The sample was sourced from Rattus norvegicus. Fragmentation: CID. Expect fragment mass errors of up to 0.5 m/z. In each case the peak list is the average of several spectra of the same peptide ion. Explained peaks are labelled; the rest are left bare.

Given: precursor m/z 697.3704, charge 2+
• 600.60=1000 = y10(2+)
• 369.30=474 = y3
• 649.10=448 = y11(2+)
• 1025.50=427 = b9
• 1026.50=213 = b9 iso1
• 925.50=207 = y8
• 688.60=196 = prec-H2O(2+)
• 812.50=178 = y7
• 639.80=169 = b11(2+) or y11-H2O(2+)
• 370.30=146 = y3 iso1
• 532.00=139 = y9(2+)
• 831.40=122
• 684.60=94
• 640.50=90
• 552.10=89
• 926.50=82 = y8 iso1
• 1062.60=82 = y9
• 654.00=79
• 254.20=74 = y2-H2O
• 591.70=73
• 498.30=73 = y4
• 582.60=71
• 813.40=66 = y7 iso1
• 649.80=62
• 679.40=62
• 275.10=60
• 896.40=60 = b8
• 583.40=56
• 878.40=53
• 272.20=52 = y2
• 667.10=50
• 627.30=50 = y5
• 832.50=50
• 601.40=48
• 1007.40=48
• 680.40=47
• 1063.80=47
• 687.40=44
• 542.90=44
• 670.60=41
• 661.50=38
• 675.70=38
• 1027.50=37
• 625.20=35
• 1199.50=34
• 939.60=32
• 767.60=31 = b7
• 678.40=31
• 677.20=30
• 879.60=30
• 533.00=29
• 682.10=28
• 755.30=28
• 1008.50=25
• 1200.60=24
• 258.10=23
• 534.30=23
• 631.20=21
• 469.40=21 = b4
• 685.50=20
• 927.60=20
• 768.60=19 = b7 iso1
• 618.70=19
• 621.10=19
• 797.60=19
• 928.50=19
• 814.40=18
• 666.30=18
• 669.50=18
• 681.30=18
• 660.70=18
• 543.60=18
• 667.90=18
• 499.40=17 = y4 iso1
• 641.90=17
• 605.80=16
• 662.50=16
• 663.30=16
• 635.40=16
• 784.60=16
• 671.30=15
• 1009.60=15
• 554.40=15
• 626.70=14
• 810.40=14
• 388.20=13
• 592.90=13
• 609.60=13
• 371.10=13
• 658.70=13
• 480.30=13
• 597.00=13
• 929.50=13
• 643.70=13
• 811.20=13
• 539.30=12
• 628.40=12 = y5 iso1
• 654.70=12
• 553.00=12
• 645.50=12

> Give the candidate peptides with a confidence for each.
PPHHLGKEEPRP (confidence 0.99)

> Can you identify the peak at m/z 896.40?
mz=896.40; ion=b8; description=the first 8 residues (PPHHLGKE), charge 1+

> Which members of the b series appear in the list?
b4, b7, b8 and b9.

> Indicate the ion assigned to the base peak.
m/z 600.60 is identified as y10(2+), representing the last 10 residues (HHLGKEEPRP), charge 2+.

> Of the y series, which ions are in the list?
y2, y3, y4, y5, y7, y8, y9, y10 and y11.